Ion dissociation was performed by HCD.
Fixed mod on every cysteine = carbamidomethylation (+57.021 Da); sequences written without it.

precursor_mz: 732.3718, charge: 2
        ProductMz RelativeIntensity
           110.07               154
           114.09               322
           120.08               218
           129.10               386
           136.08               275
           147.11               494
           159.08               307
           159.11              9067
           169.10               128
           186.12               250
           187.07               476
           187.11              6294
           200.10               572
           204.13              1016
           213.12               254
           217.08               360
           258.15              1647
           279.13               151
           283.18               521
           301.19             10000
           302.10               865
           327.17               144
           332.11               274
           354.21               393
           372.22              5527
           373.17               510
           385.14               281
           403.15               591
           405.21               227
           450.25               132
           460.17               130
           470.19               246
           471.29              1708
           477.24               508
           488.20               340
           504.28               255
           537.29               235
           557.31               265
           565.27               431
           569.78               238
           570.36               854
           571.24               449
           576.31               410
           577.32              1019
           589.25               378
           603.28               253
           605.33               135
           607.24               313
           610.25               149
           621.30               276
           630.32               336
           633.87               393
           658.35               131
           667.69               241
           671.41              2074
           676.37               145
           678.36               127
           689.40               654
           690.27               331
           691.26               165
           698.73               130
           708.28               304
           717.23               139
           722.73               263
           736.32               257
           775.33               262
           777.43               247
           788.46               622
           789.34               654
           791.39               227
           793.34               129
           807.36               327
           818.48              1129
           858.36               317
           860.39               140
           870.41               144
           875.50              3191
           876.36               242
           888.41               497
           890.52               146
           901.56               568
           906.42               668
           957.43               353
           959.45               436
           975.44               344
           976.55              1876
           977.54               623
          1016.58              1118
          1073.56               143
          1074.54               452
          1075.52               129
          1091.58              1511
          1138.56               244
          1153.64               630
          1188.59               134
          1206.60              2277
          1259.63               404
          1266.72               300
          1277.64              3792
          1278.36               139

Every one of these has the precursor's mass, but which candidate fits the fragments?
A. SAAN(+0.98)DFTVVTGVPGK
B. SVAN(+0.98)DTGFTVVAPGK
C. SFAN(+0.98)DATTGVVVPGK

B, namely SVAN(+0.98)DTGFTVVAPGK. A count of matched b and y ions gives 9 for A, 19 for B and 5 for C.

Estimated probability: 99%
Interpreted peaks:
ion	m/z
imm F	120.08
y1-H2O	129.10
y1	147.11
internal-TG	159.08
a2	159.11
b2-H2O	169.10
y2-H2O	186.12
internal-AN(+0.98)	187.07
b2	187.11
y2	204.13
internal-DT	217.08
b3	258.15
y3-H2O	283.18
y3	301.19
internal-AN(+0.98)D	302.10
internal-N(+0.98)DT	332.11
y4-H2O	354.21
y4	372.22
b4	373.17
internal-AN(+0.98)DT	403.15
internal-GFTV	405.21
b5-H2O	470.19
y5	471.29
b5	488.20
y11-H2O²⁺	537.29
y6	570.36
b6-H2O	571.24
b6	589.25
y13-H2O²⁺	630.32
y7	671.41
b8-H2O	775.33
b8	793.34
y8	818.48
y9	875.50
b10-H2O	975.44
y10	976.55
y11-H2O	1073.56
y11-NH3	1074.54
y11	1091.58
y12-H2O	1188.59
y12	1206.60
y13-H2O	1259.63
y13	1277.64